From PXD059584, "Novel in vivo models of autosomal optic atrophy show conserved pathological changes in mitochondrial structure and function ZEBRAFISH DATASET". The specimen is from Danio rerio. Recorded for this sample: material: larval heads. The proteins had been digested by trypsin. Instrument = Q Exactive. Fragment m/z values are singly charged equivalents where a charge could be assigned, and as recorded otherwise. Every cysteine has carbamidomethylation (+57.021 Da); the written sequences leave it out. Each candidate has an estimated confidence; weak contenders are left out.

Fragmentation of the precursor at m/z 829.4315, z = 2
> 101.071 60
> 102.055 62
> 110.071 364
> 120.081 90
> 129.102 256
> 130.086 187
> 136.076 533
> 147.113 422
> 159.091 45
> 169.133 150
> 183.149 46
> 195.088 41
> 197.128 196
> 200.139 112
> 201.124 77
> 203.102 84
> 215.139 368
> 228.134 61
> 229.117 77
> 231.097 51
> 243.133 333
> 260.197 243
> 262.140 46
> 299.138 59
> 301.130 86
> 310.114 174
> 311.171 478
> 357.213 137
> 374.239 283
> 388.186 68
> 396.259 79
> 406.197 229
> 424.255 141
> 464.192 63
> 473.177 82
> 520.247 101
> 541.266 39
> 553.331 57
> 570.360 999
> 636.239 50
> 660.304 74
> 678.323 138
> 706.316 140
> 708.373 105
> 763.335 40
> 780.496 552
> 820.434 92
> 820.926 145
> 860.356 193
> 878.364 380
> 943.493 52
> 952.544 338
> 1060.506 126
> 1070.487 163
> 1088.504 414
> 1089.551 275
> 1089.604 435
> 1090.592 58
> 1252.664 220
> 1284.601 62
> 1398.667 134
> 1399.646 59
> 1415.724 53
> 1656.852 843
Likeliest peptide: EIYYHGDPIPVNIK
Est. probability: 0.99
Competing matches: -
Calculated mass: 1656.8512 Da; Matched intensity: 81%; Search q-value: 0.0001; Organism: Danio rerio; Precursor neutral mass: 1656.848 Da
Peaks accounted for: y5 570.360, y7 780.496, imm Y 136.076, internal-PVN 311.171, y10 1089.604, y1 147.113, b9 1088.504, b7 878.364, a2 215.139, imm H 110.071, y9 952.544, b2 243.133, y3 374.239, y1-H2O 129.102, y2 260.197, b3 406.197, y11 1252.664, internal-PV 197.128, b7-H2O 860.356, y1-NH3 130.086, internal-HGD 310.114, b9-H2O 1070.487, internal-PV-CO 169.133, prec-NH3²⁺ 820.926, internal-IPVN 424.255, b5 706.316, a5 678.323, y3-NH3 357.213, b12 1398.667, a9 1060.506, internal-NI-CO 200.139, y12²⁺ 708.373, prec-H2O²⁺ 820.434, internal-YH 301.130, internal-YHGD 473.177, b3-H2O 388.186, internal-YYH 464.192, a1 102.055, internal-NI 228.134, y5-NH3 553.331, y12 1415.724, internal-HG 195.088, b6 763.335